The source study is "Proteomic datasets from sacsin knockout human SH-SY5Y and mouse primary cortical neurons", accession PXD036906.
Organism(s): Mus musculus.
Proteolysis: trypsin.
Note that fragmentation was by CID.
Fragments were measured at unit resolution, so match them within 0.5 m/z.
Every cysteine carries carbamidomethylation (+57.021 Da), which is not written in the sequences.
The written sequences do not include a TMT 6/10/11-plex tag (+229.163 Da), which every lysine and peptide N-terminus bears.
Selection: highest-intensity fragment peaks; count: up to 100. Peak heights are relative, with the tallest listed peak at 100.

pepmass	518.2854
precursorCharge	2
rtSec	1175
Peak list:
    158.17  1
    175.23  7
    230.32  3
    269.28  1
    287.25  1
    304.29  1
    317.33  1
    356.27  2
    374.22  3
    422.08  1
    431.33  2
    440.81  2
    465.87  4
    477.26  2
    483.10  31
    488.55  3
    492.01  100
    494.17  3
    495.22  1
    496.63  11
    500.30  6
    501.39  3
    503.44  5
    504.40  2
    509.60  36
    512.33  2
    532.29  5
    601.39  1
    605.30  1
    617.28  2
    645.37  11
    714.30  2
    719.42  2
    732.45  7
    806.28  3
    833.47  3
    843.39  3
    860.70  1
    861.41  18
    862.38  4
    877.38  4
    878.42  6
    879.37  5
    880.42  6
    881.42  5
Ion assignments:
175.23  y1 +R
719.42  y6
532.29  b3 +SNT
645.37  b4 +L
732.45  b5 +S
861.41  b6 +E
374.22  y3-NH3
843.39  b6-H2O
833.47  a6
509.60  parent-H2O 2+
862.38  b6 isotope
Proposed sequence: SNTLSER
How sure: 98%
Calculated mass: 1034.5559 Da | Matched intensity: 31% | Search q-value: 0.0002 | Neutral mass: 1034.556 Da | Order not fixed by the main ion series: N2-T3